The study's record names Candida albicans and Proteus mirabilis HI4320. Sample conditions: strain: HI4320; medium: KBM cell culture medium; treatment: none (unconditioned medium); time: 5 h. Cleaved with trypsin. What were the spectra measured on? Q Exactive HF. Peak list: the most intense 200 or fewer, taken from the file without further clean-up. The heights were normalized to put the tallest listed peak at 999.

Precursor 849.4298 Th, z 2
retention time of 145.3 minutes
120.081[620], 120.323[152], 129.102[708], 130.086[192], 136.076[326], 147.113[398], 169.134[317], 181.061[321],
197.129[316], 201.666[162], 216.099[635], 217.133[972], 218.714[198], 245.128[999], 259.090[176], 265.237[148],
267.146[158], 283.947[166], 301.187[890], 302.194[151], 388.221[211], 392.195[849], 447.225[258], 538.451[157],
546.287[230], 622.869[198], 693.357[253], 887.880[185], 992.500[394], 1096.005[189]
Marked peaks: 120.08 imm. F; 129.10 y1-H2O; 130.09 y1-NH3; 147.11 y1; 216.10 b2; 301.19 y3; 388.22 y4; 392.20 internal PFF; 447.23 internal FVAE; 546.29 y6; 693.36 y7; 992.50 y10
Call: SQPFFVAEVFTGSPGK 90%
Formula: C80H116N18O23; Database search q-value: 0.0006; Source protein: ATP synthase subunit beta (atpD, B4F0E7); Protein positions: 402-417; Order taken from the database: S1-Q2, P3-V6, A7-V9, T11-G12, P14-G15